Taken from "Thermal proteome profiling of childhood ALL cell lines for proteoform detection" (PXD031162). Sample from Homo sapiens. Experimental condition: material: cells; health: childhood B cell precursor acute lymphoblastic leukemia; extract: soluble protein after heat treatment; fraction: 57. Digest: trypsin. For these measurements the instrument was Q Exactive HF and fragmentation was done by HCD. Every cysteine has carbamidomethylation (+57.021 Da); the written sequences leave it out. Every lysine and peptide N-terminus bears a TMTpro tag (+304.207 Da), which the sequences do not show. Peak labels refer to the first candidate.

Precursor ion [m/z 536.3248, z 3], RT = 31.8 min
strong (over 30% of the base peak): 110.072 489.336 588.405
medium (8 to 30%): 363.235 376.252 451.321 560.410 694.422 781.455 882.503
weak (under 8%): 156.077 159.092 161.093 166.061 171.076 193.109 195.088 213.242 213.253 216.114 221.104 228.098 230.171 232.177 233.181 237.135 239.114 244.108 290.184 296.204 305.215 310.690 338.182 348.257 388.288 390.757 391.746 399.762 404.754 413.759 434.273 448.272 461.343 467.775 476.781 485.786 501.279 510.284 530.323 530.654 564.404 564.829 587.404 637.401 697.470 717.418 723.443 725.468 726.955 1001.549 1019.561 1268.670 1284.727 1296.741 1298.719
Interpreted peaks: {"451.321": "y1", "637.401": "y2", "694.422": "y3", "781.455": "y4", "882.503": "y5", "1019.561": "y6", "510.284": "y6 2+", "376.252": "b1", "489.336": "b2", "588.405": "b3", "725.468": "b4", "363.235": "b4 2+", "413.759": "b5 2+", "485.786": "b7 2+", "310.690": "y2-NH3 2+", "1001.549": "y6-H2O", "501.279": "y6-H2O 2+", "404.754": "b5-H2O 2+", "448.272": "b6-H2O 2+", "476.781": "b7-H2O 2+", "348.257": "a1", "461.343": "a2", "560.410": "a3", "697.470": "a4", "530.323": "prec-H2O 3+", "530.654": "prec-NH3 3+", "216.114": "int. GW-CO", "221.104": "int. HT-H2O", "237.135": "int. VH", "239.114": "int. HT", "244.108": "int. GW", "338.182": "int. VHT", "110.072": "immonium H", "159.092": "immonium W", "305.215": "intact tag"}
Likeliest peptide: ALVHTSGWK, probability 0.99
Modifications: only the fixed ones; Calculated monoisotopic mass: 1605.9488 Da; From protein: Zinc phosphodiesterase ELAC protein 2 (ELAC2, Q9BQ52); Protein positions: 652-660; Peptide ends: one end was not made by the enzyme; Stretches of unproven order: none